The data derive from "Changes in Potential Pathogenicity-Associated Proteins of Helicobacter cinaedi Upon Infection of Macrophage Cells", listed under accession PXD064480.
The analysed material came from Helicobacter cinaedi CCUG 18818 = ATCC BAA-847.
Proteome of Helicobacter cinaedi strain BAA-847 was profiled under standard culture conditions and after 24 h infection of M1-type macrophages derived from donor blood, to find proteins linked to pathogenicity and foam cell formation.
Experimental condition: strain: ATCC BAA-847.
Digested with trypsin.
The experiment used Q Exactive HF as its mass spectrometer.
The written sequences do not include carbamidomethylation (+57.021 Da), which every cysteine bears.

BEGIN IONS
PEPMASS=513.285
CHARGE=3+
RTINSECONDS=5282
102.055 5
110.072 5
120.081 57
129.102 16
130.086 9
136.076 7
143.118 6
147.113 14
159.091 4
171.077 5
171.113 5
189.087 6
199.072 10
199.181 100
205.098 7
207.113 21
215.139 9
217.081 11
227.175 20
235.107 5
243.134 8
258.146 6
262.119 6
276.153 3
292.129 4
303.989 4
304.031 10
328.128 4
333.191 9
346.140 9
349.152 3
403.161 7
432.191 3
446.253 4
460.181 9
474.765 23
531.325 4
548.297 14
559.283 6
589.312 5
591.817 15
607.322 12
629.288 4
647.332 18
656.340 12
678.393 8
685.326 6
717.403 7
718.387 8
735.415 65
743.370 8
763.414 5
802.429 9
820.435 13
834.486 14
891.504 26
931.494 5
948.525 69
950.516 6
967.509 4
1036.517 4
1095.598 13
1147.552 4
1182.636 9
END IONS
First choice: LIESFGGVGFRVEK
Estimated confidence: high
Calculated mass: 1536.8300 Da; Intensity explained: 79%; Measured neutral mass: 1536.833 Da; Order not shown by the fragments: R11-V12
Labelled peaks:
102.055: immonium E
120.081: immonium F
129.102: y1-H2O
130.086: y1-NH3
147.113: y1
189.087: internal-ES-CO
199.072: internal-ES-H2O
199.181: a2
205.098: internal-FG
207.113: internal-SF-CO
215.139: internal-IE-CO
217.081: internal-ES
227.175: b2
235.107: internal-SF
243.134: internal-IE
258.146: y2-H2O
262.119: internal-FGG
276.153: y2
292.129: internal-SFG
349.152: internal-SFGG
446.253: y8++
474.765: y9++
531.325: y4
548.297: y10++
591.817: y11++
647.332: b6
656.340: y12++
678.393: y5
717.403: y6-H2O
718.387: y6-NH3
735.415: y6
834.486: y7
891.504: y8
931.494: y9-NH3
948.525: y9
1095.598: y10
1182.636: y11